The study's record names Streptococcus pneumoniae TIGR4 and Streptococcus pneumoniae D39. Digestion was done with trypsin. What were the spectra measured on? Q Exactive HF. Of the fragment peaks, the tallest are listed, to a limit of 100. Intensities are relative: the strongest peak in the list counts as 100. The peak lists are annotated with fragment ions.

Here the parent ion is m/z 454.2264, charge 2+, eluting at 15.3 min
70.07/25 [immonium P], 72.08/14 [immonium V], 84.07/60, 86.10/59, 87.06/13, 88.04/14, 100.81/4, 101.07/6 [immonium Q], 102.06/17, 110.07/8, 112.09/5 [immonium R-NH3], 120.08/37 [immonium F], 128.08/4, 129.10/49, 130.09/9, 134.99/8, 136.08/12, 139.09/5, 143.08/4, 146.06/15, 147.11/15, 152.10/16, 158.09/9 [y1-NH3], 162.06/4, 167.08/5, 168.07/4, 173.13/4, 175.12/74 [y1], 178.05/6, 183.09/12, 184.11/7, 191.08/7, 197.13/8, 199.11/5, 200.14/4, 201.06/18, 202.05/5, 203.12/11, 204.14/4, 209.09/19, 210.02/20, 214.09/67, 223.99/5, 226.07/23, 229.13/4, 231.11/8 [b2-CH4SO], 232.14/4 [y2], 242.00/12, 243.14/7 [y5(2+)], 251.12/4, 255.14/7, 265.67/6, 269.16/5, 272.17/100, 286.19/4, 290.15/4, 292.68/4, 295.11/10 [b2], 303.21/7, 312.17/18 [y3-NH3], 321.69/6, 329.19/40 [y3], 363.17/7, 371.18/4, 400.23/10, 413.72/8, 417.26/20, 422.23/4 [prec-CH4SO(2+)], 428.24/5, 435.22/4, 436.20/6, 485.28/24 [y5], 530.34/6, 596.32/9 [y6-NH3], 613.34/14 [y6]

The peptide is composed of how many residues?
Residues: 8.

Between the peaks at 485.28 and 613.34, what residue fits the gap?
The distance between the peaks is 128.06, which fits the residue mass of glutamine (Q), 128.06.

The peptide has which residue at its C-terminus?
The residue is arginine (R).

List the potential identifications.
FM[Oxidation]QGVPGR
Confidence in the match: almost certain

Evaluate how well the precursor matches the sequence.
The theoretical m/z is 454.2264, which gives an error of +0.1 ppm.

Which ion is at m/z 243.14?
The ion at m/z 243.14 is y5(2+), corresponding to the last 5 residues (GVPGR), charge 2+.

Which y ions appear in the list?
y1, y2, y3, y5 and y6.

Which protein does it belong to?
Endonuclease MutS2 (mutS2, Q04M67, Streptococcus pneumoniae), residues 474 to 481.